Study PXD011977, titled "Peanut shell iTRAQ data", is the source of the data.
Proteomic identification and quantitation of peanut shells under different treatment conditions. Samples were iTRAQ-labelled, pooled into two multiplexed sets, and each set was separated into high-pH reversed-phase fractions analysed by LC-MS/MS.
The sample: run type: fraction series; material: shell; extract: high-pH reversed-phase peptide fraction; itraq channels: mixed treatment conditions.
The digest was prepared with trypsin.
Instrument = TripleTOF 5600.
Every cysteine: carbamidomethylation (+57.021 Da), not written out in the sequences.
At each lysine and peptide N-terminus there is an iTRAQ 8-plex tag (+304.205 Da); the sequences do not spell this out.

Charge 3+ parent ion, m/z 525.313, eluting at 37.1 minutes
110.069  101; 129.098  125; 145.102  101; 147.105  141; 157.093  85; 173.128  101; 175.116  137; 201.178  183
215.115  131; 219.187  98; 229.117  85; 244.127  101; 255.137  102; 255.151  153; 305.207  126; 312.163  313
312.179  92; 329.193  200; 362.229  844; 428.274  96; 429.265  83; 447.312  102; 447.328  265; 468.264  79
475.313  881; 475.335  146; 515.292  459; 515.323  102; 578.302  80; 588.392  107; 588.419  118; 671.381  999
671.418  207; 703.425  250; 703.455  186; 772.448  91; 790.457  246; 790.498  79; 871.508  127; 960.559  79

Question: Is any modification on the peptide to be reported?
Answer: None to report.

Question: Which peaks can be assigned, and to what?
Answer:
mz,ion
175.116,y1 +R
329.193,y3 +GP
515.292,y5 +SV
671.381,y7 +GV
871.508,y9 +SL
362.229,b1 +G
475.313,b2 +L
588.392,b3 +L
703.425,b4 +D
790.457,b5 +S
960.559,b7 +LG
312.163,y3-NH3
772.448,b5-H2O
447.328,a2
229.117,internal LD
244.127,internal GVS

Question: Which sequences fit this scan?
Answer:
- GLLDSLGVSVGPR	almost certain, 99%

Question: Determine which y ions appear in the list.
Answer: y1, y3, y5, y7 and y9.

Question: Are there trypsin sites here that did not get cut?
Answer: Count: 0.

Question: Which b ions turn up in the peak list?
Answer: b1, b2, b3, b4, b5 and b7.